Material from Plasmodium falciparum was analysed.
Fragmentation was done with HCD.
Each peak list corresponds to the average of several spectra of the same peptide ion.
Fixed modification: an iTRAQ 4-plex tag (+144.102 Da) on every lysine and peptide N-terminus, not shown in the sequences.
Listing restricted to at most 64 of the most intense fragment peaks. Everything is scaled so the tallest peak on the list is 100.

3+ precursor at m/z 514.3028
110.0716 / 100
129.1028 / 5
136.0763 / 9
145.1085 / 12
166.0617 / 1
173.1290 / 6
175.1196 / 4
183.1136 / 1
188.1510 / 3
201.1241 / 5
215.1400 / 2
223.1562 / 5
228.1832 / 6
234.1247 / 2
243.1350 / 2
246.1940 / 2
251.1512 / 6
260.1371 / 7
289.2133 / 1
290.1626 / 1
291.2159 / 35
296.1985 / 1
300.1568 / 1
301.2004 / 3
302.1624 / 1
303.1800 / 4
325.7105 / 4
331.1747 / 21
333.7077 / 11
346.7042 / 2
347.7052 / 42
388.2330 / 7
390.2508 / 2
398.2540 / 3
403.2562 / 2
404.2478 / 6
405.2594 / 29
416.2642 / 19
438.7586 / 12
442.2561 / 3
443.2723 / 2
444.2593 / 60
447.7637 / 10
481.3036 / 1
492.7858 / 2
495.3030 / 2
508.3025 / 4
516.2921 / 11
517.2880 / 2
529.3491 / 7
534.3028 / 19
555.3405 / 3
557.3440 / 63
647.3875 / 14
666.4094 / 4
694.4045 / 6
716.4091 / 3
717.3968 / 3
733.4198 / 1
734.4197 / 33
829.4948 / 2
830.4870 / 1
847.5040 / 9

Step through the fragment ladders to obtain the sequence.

In neutral form, the 3+ precursor at m/z 514.3028 has a mass of 1539.887 Da.

Series: y; read from: C-terminus; start: water plus a proton (19.018):
y1 291.2159: +272.1981 = K(+144.10)
y2 405.2594: +114.0435 = N
y3 534.3028: +129.0434 = E
y4 647.3875: +113.0847 = L/I
y5 734.4197: +87.0322 = S
y6 847.5040: +113.0843 = L/I
Spacing between the final y ion and MH+: 693.39 = unidentified residues

Take a proton (1.007) as the start and read the b series from the N-terminus:
b1 260.1371: +259.1298 = D with the terminal +144.10
b2 331.1747: +71.0376 = A
b3 444.2593: +113.0846 = L/I
b4 557.3440: +113.0847 = L/I
b5 694.4045: +137.0605 = H

For the matched peptide, DAILHLSLENK, the calculated mass is 1539.886 Da. The masses do not tell L from I, so that choice is not read from the ladders.

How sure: high
Explained peaks: imm(H) (110.07), cleaved tag (145.11), int LS-CO (173.13), int LS-H2O (183.11), int LS (201.12), int LE-CO (215.14), int LH-CO (223.16), int LE (243.14), int LH (251.15), b1 (260.14), y1 (291.22), a2 (303.18), b2 (331.17), b5^2 (347.71), y2-NH3 (388.23), b6^2 (404.25), y2 (405.26), a3 (416.26), b7-H2O^2 (438.76), b3 (444.26), b7^2 (447.76), y7^2 (492.79), b8-H2O^2 (495.30), p-H2O^3 (508.30), y3-H2O (516.29), y3-H2O M+1 (517.29), a4 (529.35), y3 (534.30), b4 (557.34), y4 (647.39), a5 (666.41), b5 (694.40), y5-H2O (716.41), y5-NH3 (717.40), y5 (734.42), y6-H2O (829.49), y6-H2O M+1 (830.49), y6 (847.50)